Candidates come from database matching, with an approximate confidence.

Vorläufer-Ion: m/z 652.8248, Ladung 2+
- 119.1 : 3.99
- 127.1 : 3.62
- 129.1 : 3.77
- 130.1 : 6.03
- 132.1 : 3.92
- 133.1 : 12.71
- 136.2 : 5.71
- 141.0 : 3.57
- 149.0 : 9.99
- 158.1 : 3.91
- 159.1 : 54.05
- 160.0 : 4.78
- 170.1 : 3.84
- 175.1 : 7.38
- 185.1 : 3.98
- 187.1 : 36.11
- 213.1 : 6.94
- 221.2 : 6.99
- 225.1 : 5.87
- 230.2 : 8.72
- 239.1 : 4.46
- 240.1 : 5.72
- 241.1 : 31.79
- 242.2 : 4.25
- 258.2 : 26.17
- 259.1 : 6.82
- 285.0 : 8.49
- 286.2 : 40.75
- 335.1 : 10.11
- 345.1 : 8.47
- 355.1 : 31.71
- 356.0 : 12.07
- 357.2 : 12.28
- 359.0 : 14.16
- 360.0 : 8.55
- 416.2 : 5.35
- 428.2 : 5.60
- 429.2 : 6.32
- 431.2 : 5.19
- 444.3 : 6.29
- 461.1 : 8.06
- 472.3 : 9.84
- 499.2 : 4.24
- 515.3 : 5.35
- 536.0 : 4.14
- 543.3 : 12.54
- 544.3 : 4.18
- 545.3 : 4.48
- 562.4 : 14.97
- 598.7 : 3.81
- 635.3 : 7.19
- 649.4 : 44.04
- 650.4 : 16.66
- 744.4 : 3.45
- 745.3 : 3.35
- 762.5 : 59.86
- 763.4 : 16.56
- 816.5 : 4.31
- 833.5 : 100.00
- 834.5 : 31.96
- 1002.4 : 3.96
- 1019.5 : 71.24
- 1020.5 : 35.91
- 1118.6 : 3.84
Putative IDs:
1. N(+0.98)AVWALSNLC(+57.02)R 98%
Calculated mass: 1303.6343 Da | Precursor error: +0.6 ppm | Intensity explained: 62% | Backbone bonds with an ion: 8 of 10 | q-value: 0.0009 | Precursor neutral mass: 1303.635 Da | Stretches of unproven order: N1-A2, N8-L9
Annotated peaks:
mz,ion
158.1,y1-NH3
170.1,b2-NH3
175.1,y1
187.1,b2
258.2,a3
286.2,b3
335.1,y2
431.2,y3-NH3
444.3,a4
472.3,b4
543.3,b5
545.3,y4-NH3
562.4,y4
649.4,y5
650.4,y5 isotope
744.4,y6-H2O
762.5,y6
763.4,y6 isotope
816.5,y7-NH3
833.5,y7
834.5,y7 isotope
1019.5,y8
1020.5,y8 isotope
1118.6,y9

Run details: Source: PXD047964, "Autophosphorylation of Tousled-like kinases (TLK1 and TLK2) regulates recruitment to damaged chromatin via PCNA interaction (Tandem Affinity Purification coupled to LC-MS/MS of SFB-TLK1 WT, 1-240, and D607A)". Sample source (organism): Homo sapiens. Conditions of this sample: strain: HEK293T; material: cells; treatment: tandem affinity purification with SFB-TLK1 bait; extract: streptavidin and S-protein affinity purified complexes. Protease used: trypsin. Tandem mass spectra were obtained on Orbitrap Fusion Lumos. The fragment scans are low resolution (about ±0.5 m/z).